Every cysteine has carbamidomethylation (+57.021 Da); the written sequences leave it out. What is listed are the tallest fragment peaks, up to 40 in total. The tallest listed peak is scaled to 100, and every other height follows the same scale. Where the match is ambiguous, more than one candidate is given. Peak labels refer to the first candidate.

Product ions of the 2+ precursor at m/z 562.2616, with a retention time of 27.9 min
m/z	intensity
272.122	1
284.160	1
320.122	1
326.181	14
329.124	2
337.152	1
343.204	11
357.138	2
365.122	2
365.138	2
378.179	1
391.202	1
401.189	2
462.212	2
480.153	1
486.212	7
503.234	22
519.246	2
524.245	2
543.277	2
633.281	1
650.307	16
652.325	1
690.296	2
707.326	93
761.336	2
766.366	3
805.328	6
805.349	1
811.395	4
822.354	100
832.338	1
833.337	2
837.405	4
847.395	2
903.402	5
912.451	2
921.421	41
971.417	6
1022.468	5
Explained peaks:
mz,ion
272.122,internal-VDG
284.160,b3-H2O+
320.122,internal-DGF
326.181,y3-NH3+
329.124,internal-CPA
343.204,y3+
480.153,internal-DGFC
486.212,y4-NH3+
503.234,y4+
633.281,y5-NH3+
650.307,y5+
690.296,y6-NH3+
707.326,y6+
805.328,y7-NH3+
822.354,y7+
903.402,y8-H2O+
921.421,y8+
1022.468,y9+
Best candidate: TTVDGFCPAR 99%
PTMs: only the fixed ones
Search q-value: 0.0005

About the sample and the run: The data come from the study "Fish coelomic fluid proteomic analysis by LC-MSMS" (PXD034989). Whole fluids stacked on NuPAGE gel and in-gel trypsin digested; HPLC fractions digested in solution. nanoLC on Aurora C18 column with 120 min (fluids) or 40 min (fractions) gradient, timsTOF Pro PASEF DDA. The peptides result from digestion with trypsin. Source instrument: timsTOF Pro.